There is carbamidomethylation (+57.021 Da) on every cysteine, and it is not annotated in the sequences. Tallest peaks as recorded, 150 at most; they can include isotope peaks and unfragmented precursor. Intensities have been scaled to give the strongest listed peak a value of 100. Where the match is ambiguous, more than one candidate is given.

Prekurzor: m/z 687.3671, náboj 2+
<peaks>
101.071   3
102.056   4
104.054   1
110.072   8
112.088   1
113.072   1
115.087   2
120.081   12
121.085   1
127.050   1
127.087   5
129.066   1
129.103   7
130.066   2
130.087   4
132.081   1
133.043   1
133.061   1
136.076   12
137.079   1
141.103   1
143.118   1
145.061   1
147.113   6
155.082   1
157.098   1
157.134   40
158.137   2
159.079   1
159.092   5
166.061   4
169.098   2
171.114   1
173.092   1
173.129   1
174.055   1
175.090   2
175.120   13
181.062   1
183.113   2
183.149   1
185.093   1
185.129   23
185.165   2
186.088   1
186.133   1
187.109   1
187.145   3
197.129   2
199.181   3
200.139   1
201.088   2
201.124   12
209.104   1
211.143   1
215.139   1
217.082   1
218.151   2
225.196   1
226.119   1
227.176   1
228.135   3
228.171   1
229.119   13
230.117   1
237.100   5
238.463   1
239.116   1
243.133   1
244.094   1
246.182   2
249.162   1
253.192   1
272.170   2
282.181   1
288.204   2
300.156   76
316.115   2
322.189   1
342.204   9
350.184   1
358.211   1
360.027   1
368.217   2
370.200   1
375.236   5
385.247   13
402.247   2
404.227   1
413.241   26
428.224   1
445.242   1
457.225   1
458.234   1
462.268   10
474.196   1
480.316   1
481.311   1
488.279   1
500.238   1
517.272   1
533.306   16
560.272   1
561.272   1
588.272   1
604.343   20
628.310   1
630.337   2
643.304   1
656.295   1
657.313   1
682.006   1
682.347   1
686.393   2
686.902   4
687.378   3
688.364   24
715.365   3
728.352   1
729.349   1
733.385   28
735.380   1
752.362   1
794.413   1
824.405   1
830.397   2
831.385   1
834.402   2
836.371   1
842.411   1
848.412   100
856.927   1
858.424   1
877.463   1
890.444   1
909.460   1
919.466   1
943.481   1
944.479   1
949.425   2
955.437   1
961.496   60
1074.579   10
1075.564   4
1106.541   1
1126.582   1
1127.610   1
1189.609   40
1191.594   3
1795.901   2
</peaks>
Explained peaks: 102.056 E immonium, 112.088 R-NH3 immonium, 157.134 a(2), 158.137 a(2)+i, 173.092 int EA-CO, 173.129 int SI-CO, 175.120 y(1), 183.113 int SI-H2O, 185.129 b(2), 186.133 b(2)+i, 199.181 int LI-CO, 201.088 int EA, 201.124 int SI, 227.176 int LI, 229.119 int ID, 288.204 y(2), 300.156 b(3), 316.115 int DEA, 342.204 int IDL, 358.211 y(3)-NH3, 375.236 y(3), 385.247 a(4), 413.241 b(4), 445.242 y(4)-NH3, 462.268 y(4), 533.306 y(5), 604.343 y(6), 733.385 y(7), 830.397 y(8)-H2O, 831.385 y(8)-NH3, 848.412 y(8), 943.481 y(9)-H2O, 944.479 y(9)-NH3, 961.496 y(9), 1074.579 y(10), 1189.609 y(11)
Leading candidate: AIDLIDEAASSIR (firm)
Chemical formula: C58H100N16O22
Monoisotopic mass: 1372.7198 Da
Precursor error: -0.1 ppm
Explained intensity: 71%
Backbone bonds with an ion: 11 of 12
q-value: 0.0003
Measured neutral mass: 1372.720 Da
Stretches of unproven order: A1-I2

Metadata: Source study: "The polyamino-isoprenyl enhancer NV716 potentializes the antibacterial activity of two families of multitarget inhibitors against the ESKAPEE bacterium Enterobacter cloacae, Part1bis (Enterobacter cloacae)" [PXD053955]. Source organism: Enterobacter cloacae. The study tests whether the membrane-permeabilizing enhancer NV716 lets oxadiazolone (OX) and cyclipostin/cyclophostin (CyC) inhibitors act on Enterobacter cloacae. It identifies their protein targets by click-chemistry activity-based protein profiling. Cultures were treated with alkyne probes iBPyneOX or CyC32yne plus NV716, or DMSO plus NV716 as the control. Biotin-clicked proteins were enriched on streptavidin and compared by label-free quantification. Sample details: strain: ATCC 23355; material: cell lysate; extract: streptavidin enrichment of click-labelled proteins. Digestion enzyme: trypsin. The spectra were recorded on Q Exactive Plus. Note that fragments of known charge are reported as if singly charged.